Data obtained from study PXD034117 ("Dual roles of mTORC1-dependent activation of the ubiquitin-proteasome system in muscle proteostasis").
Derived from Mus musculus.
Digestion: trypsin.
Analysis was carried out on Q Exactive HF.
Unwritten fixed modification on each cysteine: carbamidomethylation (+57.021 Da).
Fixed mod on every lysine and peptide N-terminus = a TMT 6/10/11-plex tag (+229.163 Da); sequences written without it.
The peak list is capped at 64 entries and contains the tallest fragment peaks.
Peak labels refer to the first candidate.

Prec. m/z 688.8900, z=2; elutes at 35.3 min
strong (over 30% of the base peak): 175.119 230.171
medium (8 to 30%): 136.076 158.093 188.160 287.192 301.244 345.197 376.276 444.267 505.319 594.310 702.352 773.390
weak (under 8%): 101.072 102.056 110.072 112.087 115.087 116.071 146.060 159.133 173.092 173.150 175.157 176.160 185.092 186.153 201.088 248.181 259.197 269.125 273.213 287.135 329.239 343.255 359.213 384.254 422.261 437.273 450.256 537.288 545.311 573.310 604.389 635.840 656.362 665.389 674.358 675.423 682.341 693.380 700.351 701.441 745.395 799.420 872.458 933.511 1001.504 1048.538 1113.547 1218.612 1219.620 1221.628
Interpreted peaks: tag ion at 230.171, y1 at 376.276, b2 at 444.267, b4 at 702.352, b5 at 773.390, a1 at 301.244, y2 at 505.319, b1 at 329.239, b6 at 872.458, b7 at 1001.504, b3 at 573.310, y3 at 604.389, y4 at 675.423, immonium E at 102.056, a4 at 674.358, y6 at 933.511, a3 at 545.311, y7 at 1048.538, a5 at 745.395
Plausible peptides:
#1 VDEEAVEK	confident, 99%
Modified residues: only the fixed ones | Elemental formula: C54[13C]8H103N11[15N]2O21 | Error: +3.9 ppm | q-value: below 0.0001 | Organism: Mus musculus | Precursor neutral mass: 1375.765 Da